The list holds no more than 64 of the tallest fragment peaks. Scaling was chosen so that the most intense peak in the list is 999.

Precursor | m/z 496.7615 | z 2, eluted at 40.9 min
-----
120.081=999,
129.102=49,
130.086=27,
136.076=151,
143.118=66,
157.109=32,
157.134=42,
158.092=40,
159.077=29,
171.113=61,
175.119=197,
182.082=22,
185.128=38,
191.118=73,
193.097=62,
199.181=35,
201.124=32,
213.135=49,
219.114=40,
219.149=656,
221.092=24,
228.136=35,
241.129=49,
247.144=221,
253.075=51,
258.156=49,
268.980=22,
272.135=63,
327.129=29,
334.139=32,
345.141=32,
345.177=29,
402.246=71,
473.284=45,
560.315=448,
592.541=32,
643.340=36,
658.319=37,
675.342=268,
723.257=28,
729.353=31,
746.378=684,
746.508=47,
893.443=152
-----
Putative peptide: VFAN[+0.9840]SALNR [99%]
Formula: C43H69N13O14
Calculated monoisotopic mass: 991.5087 Da
Error: -0.2 ppm
Bonds covered: 7 of 8
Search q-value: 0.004
From protein: Cadherin (PTSG_06458, F2UFV3)
Taxon: Salpingoeca rosetta
Measured neutral mass: 991.508 Da
Order not fixed by the main ion series: L7-N8
Peak identities: {"120.08": "F immonium", "157.11": "y1-H2O", "157.13": "internal AL-CO", "158.09": "y1-NH3", "159.08": "internal SA", "175.12": "y1", "185.13": "internal AL", "191.12": "internal FA-CO", "219.11": "internal FA", "219.15": "a2", "228.14": "internal LN", "247.14": "b2", "272.14": "y2-NH3", "334.14": "internal FAN[+0.9840]", "345.14": "internal AN[+0.9840]SA", "402.25": "y3", "473.28": "y4", "560.32": "y5", "658.32": "y6-NH3", "675.34": "y6", "729.35": "y7-NH3", "746.38": "y7", "893.44": "y8"}

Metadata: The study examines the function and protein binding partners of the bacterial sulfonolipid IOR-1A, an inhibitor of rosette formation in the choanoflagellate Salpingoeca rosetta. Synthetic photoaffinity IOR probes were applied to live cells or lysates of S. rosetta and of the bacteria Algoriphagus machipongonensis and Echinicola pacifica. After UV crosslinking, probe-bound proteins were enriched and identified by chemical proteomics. Enzyme used for proteolysis: trypsin.